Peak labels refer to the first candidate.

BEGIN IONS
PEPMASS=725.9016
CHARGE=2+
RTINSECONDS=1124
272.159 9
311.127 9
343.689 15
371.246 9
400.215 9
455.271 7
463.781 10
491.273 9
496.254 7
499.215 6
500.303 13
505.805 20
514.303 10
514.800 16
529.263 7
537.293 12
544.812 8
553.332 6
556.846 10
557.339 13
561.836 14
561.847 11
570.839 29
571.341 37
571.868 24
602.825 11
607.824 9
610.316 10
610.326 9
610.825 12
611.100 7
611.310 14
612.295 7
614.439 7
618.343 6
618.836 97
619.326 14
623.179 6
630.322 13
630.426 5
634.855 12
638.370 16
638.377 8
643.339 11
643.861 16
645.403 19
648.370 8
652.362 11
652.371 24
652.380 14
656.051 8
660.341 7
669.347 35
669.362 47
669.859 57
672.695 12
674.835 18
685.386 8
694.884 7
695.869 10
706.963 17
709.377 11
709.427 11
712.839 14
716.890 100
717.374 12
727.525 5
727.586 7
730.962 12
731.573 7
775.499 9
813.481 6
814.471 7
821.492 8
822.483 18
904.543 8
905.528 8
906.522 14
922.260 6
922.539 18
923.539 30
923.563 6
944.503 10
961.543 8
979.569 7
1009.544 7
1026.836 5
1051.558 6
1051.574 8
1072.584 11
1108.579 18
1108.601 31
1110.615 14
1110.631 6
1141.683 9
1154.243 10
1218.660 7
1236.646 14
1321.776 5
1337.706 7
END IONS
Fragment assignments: y2 (311.127), y6 (821.492), y7 (922.539), y8 (1051.574), y9 (1108.601), y10 (1236.646), y10++ (618.836), y11 (1337.706), y11++ (669.362), b4 (400.215), b5 (529.263), b9++ (514.303), b10++ (570.839), b11++ (652.371), y10-H2O (1218.660), y10-NH3++ (610.316), y11-H2O++ (660.341), b6-H2O (612.295), b10-H2O++ (561.836), b11-NH3++ (643.861), precursor-H2O++ (716.890), precursor-NH3++ (717.374), b10++ iso1 (571.341), y11++ iso1 (669.859)
Leading candidate: LTQGETLRKLYE
Confidence: confident, 99%
PTMs: none | Monoisotopic mass: 1449.7827 Da | Cleavages seen: 9 of 11 | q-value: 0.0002 | Protein's organism: Mus musculus

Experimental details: Sample source (organism): Mus musculus. No protease was added before measurement. Instrument = timsTOF HT.